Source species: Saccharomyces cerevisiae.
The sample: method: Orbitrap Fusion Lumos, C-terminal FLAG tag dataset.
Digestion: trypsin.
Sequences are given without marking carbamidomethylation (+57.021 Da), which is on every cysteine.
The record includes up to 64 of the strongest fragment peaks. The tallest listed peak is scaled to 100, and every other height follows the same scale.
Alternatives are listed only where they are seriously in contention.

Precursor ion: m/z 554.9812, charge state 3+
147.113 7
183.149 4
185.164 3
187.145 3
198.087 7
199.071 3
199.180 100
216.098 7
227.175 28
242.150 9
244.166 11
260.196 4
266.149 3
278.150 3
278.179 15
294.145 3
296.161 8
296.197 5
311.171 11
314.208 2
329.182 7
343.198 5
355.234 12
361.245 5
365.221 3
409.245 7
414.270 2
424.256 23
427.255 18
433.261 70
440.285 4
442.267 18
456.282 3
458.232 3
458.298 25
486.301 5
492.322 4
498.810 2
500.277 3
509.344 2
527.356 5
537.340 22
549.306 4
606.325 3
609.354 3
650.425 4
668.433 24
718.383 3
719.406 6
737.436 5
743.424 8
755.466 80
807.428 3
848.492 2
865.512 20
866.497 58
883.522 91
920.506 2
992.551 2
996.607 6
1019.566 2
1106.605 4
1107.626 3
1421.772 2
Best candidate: KVDTISYIKEELPK
Match confidence: good, 90%
Modifications: none | Molecular formula: C76H127N17O24 | Calculated mass: 1661.9240 Da | Precursor error: -1.3 ppm | Share of listed intensity explained: 7% | Bond coverage: 9 of 13 | Protein: Uncharacterized protein RSN1 (RSN1, Q03516) | Protein positions: 301-314 | Species: Saccharomyces cerevisiae | Precursor neutral mass: 1661.922 Da | Order not fixed by the main ion series: K1-V2, T4-I5, K9-E10, E11-L12
Annotated peaks: 244.17 = y2 | 743.42 = y6 | 147.11 = y1 | 343.20 = b3 | 486.30 = y4 | 549.31 = precursor-NH3+++ | 1106.61 = y9 | 718.38 = y12++ | 807.43 = b7 | 1019.57 = y8 | 920.51 = b8